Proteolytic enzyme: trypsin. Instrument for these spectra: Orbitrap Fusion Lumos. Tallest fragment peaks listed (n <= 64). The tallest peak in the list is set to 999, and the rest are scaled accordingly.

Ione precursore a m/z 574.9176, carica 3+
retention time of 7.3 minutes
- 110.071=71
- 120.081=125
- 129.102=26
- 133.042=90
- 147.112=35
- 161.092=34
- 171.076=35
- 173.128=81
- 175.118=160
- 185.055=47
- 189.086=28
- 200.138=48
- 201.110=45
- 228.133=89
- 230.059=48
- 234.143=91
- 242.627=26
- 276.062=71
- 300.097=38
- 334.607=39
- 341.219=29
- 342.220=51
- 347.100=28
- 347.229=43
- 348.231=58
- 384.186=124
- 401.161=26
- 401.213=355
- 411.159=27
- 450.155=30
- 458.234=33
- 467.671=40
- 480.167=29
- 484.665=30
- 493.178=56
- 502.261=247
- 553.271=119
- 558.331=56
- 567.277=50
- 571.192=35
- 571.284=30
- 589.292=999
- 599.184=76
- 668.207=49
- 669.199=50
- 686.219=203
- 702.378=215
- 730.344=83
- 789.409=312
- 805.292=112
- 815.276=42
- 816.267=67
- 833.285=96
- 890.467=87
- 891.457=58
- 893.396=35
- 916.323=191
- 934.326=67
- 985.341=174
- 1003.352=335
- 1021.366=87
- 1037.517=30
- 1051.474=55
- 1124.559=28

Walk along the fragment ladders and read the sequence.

Precursor (3+) at m/z 574.9176: neutral mass 1721.731 Da.

We read the y series from the C-terminus, starting from water plus a proton (19.018):
y1 175.118: +156.100 = R
y3 401.213: +226.095 = a gap that could be E + P
y4 502.261: +101.048 = T
y5 589.292: +87.031 = S
y6 702.378: +113.086 = L/I
y7 789.409: +87.031 = S
y9 1037.517: +248.108 = a gap that could be F + T
y10 1124.559: +87.042 = S
What remains between the final y ion and the whole peptide (MH+)? 598.18 = an unassigned stretch

Starting from a proton (1.007), the b series reads from the N-terminus:
b2 276.062: +275.055 = a gap that could be C(+57.02) + D
b3 347.100: +71.038 = A
b5 599.184: +252.084 = a gap that could be D + H
b6 686.219: +87.035 = S
b7 833.285: +147.066 = F
b8 934.326: +101.041 = T
b9 1021.366: +87.040 = S

Partial sequence: {275.055}A{252.084}SFTSLST{226.095}R. L is written for L/I.

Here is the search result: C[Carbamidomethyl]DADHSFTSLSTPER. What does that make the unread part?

C[Carbamidomethyl]D weighs 275.058, for the gap of 275.055.
DH weighs 252.086, for the gap of 252.084.
PE weighs 226.095, for the gap of 226.095.
Its calculated mass is 1721.732 Da, and the precursor gives 1721.731.

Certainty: 0.99
Peak assignments: 589.292 = y(5); 401.213 = y(3); 1003.352 = b(9)-H2O; 789.409 = y(7); 502.261 = y(4); 702.378 = y(6); 686.219 = b(6); 916.323 = b(8)-H2O; 175.118 = y(1); 120.081 = imm(F); 384.186 = y(3)-NH3; 805.292 = a(7); 833.285 = b(7); 133.042 = a(1); 1021.366 = b(9); 599.184 = b(5); 110.071 = imm(H); 276.062 = b(2); 934.326 = b(8); 668.207 = b(6)-H2O; 201.110 = y(3)++; 815.276 = b(7)-H2O; 467.671 = b(8)++; 334.607 = b(6)-H2O++; 300.097 = b(5)++; 171.076 = int TS-H2O; 571.192 = a(5); 161.092 = int TS-CO; 1037.517 = y(9); 571.284 = y(5)-H2O; 189.086 = int TS; 347.100 = b(3); 1124.559 = y(10); 411.159 = int ADHS; 242.627 = y(4)-H2O++